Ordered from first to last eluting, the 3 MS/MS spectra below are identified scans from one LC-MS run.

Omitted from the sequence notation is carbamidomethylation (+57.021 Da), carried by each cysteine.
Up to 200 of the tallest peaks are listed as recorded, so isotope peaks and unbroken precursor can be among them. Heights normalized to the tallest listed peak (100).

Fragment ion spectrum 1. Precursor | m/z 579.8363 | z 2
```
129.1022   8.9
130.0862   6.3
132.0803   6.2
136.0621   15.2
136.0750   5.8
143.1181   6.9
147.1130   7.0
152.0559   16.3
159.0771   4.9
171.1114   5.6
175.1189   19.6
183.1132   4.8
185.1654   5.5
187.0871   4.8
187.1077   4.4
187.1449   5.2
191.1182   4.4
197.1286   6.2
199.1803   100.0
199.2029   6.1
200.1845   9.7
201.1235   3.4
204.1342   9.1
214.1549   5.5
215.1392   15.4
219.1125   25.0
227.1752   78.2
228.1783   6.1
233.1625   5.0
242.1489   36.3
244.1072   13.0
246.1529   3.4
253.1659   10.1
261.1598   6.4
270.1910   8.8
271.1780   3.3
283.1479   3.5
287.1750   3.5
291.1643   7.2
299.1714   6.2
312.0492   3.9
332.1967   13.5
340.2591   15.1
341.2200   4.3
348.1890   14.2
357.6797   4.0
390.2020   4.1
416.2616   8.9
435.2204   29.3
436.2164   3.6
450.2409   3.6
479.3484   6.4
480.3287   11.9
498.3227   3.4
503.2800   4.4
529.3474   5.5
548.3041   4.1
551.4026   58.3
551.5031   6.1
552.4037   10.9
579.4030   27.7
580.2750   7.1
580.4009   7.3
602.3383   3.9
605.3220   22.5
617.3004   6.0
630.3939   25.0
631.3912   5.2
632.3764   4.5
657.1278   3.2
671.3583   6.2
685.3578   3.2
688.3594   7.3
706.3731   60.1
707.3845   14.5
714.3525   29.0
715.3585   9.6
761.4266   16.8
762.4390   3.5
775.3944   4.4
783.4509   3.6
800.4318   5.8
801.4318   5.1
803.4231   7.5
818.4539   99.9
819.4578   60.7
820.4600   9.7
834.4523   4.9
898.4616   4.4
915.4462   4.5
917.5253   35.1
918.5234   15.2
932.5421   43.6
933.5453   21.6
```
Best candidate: AGIVGMTIVAAR [confident]
Mods: none
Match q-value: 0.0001
Organism: Cupriavidus metallidurans
Order not shown by the fragments: A1-I3, V9-A10
Peak annotations:
m/z 818.45: y(8)
m/z 242.15: b(3)
m/z 917.53: y(9)
m/z 630.39: y(6)
m/z 175.12: y(1)
m/z 761.43: y(7)
m/z 918.52: y(9) 13C
m/z 416.26: y(4)
m/z 800.43: y(8)-H2O
m/z 529.35: y(5)
m/z 214.15: a(3)
m/z 801.43: y(8)-H2O 13C
m/z 341.22: b(4)
m/z 246.15: y(2)
Further peaks fit a co-eluting peptide: IILITGISGSGK, charge 2, m/z 579.86; its peaks: y(1) 147.11, y(2) 204.13, b(2) 227.18, y(3) 291.16, b(3) 340.26, y(4) 348.19, y(5) 435.22, y(6) 548.30, y(7) 605.32, y(8) 706.37, y(9) 819.46, y(10) 932.54

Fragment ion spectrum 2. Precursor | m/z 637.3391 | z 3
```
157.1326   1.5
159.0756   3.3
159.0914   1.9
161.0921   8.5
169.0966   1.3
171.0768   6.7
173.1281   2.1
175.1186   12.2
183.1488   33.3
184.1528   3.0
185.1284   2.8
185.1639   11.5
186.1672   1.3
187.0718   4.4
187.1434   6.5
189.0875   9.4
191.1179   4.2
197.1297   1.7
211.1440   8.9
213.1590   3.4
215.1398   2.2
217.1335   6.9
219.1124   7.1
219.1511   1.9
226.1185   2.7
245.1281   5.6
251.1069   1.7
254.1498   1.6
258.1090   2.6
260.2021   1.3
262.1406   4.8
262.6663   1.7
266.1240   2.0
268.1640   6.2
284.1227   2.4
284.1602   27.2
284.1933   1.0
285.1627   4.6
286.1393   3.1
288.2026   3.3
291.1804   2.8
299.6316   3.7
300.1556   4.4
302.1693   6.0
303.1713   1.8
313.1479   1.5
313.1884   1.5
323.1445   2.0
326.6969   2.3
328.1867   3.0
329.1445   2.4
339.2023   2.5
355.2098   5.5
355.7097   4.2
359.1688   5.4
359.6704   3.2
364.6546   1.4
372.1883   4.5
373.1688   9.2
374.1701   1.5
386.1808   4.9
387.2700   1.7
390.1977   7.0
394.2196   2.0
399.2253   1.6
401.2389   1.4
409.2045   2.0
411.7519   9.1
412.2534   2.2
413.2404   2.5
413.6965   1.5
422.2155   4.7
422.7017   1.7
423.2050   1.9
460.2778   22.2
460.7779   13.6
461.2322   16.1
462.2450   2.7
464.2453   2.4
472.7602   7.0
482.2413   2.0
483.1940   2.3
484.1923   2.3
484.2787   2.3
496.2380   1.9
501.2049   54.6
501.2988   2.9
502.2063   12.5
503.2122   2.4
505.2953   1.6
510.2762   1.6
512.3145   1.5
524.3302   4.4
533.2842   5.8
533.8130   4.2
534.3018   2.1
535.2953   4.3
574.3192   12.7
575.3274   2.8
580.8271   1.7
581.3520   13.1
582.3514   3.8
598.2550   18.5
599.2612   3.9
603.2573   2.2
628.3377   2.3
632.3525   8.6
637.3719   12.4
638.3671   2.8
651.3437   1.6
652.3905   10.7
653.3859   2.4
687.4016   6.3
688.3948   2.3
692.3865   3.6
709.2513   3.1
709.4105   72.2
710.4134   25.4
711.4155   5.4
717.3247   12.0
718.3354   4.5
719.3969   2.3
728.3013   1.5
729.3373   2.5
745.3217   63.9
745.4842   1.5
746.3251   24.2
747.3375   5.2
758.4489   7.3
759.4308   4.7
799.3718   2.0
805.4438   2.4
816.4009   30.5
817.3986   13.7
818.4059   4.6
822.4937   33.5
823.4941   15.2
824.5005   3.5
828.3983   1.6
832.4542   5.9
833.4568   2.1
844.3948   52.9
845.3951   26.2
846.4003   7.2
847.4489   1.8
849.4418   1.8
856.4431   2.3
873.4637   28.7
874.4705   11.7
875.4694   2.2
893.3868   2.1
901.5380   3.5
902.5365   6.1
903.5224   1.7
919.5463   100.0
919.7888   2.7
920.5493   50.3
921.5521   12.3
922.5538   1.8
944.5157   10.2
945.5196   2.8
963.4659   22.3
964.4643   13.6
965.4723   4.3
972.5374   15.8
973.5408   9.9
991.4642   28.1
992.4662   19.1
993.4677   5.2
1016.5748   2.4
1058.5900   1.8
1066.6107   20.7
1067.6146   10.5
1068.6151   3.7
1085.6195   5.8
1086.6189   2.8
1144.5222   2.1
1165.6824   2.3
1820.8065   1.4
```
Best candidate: DRNDPFVFPLGAGHVIR [confident]
Mods: none
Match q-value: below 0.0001
Organism: Cupriavidus metallidurans
Order not shown by the fragments: D1-N3
Peak annotations:
m/z 919.55: y(9)
m/z 709.41: y(7)
m/z 745.32: b(6)
m/z 501.20: b(4)
m/z 844.39: b(7)
m/z 920.55: y(9) 13C
m/z 822.49: y(8)
m/z 183.15: int PL-CO
m/z 816.40: a(7)
m/z 991.46: b(8)
m/z 845.40: b(7) 13C
m/z 710.41: y(7) 13C
m/z 746.33: b(6) 13C
m/z 963.47: a(8)
m/z 460.28: y(9)++
m/z 1066.61: y(10)
m/z 992.47: b(8) 13C
m/z 598.26: b(5)
m/z 823.49: y(8) 13C
m/z 817.40: a(7) 13C
m/z 460.78: y(9)++ 13C
m/z 964.46: a(8) 13C
m/z 581.35: y(5)
m/z 502.21: b(4) 13C
m/z 921.55: y(9) 13C2
m/z 175.12: y(1)
m/z 185.16: int VI-CO
m/z 652.39: y(6)
m/z 1067.61: y(10) 13C
m/z 373.17: b(6)++
m/z 411.75: y(8)++
m/z 211.14: int PL
m/z 846.40: b(7) 13C2
m/z 217.13: int PF-CO
m/z 268.16: int PLG
m/z 533.28: int PLGAGH
m/z 245.13: int PF
m/z 355.21: y(7)++
m/z 711.42: y(7) 13C2
m/z 993.47: b(8) 13C2
m/z 386.18: b(3)
m/z 818.41: a(7) 13C2
m/z 524.33: y(4)
m/z 965.47: a(8) 13C2
m/z 355.71: y(7)++ 13C
m/z 533.81: y(10)++
m/z 599.26: b(5) 13C
m/z 582.35: y(5) 13C
m/z 299.63: b(5)++
m/z 1068.62: y(10) 13C2
m/z 692.39: y(7)-NH3
m/z 824.50: y(8) 13C2
m/z 213.16: int VI
m/z 288.20: y(2)
m/z 184.15: int PL-CO 13C
m/z 291.18: y(5)++
m/z 339.20: int PLGA
m/z 503.21: b(4) 13C2
m/z 326.70: y(6)++
m/z 483.19: b(4)-H2O
m/z 1165.68: y(11)
m/z 412.25: y(8)++ 13C
m/z 266.12: int AGH
m/z 323.14: int GAGH
m/z 496.24: b(8)++
m/z 423.21: b(7)++ 13C
m/z 922.55: y(9) 13C3
m/z 422.70: b(7)++
m/z 387.27: y(3)
m/z 262.67: y(4)++
m/z 251.11: b(4)++
m/z 728.30: b(6)-NH3
m/z 413.70: b(7)-H2O++
m/z 364.65: b(6)-NH3++
m/z 186.17: int VI-CO 13C

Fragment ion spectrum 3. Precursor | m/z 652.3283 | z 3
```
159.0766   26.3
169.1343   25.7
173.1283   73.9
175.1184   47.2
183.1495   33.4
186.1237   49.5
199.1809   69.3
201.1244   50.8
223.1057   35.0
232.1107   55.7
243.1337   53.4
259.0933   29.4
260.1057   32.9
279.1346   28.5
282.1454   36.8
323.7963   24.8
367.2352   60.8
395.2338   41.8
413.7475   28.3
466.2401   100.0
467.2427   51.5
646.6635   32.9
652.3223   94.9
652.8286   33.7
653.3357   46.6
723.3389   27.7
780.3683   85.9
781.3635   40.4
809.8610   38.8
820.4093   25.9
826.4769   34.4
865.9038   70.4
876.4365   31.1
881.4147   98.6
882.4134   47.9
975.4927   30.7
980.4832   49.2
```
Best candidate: CVLGLFEGVVTGAADGYAR [fairly confident]
Mods: only the fixed ones
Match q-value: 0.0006
Organism: Cupriavidus metallidurans
Order not shown by the fragments: C1-V2, L3-G8, A13-D15, G16-A18
Peak annotations:
m/z 466.24: y(4)
m/z 881.41: y(9)
m/z 652.32: precursor+++
m/z 780.37: y(8)
m/z 173.13: int VT-CO
m/z 232.11: a(2)
m/z 467.24: y(4) 13C
m/z 201.12: int VT
m/z 980.48: y(10)
m/z 882.41: y(9) 13C
m/z 175.12: y(1)
m/z 260.11: b(2)
m/z 876.44: b(8)
m/z 975.49: b(9)
m/z 723.34: y(7)
m/z 159.08: int TG

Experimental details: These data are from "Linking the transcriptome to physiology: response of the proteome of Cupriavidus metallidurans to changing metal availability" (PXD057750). Sample: Cupriavidus metallidurans CH34. Sample details: medium: Tris-buffered mineral salt medium with sodium gluconate. Digestion was done with trypsin. Fragment spectra were generated by HCD and measured on Orbitrap Exploris 480.